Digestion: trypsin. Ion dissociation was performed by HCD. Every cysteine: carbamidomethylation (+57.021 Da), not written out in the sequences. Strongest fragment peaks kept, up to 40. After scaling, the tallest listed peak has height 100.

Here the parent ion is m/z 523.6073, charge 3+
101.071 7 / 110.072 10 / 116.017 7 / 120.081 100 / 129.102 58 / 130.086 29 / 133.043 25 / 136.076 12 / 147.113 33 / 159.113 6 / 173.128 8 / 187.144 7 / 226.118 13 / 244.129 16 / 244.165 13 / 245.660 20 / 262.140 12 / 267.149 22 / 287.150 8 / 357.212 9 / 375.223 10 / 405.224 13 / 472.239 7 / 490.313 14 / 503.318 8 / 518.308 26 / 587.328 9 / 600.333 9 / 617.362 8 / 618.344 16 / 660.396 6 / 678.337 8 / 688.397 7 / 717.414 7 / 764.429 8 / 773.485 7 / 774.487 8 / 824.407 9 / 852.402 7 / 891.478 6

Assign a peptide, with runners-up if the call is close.
FRTICSSVDKLDK
Match confidence: 99%

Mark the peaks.
120.081 immonium F | 129.102 y1-H2O | 147.113 y1 | 130.086 y1-NH3 | 518.308 b4 | 133.043 immonium C(cam) | 244.129 y2-H2O | 618.344 y5 | 490.313 a4 | 405.224 b3 | 262.140 y2 | 375.223 y3 | 600.333 y5-H2O | 357.212 y3-H2O | 824.407 a7 | 503.318 y4 | 287.150 b2-NH3 | 678.337 b5 | 472.239 internal DKLD | 852.402 b7 | 717.414 y6 | 891.478 y8

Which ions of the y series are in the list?
y1, y2, y3, y4, y5, y6 and y8.